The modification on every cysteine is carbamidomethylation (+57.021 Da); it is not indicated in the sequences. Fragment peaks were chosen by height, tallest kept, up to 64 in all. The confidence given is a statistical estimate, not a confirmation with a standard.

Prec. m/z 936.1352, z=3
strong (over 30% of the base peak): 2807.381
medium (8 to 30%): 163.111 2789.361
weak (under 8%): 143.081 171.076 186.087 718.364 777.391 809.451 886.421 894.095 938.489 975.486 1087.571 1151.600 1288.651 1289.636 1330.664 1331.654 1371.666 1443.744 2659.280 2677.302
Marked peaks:
y9	1151.600
y10 +H	1288.651
y11²⁺ +F	718.364
b7	809.451
b12	1371.666
b22²⁺	1330.664
Top candidate: LVRPEVDVMCTAFHDNEETFLK(me2)K 35%
Measured neutral mass: 2805.384 Da

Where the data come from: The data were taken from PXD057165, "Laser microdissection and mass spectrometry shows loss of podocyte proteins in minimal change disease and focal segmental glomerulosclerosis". Organism: Homo sapiens. Sample details: material: kidney glomeruli (laser-microdissected, FFPE biopsy); clinical group: primary focal segmental glomerulosclerosis. The protein sample was treated with trypsin for digestion. Instrument | Q Exactive.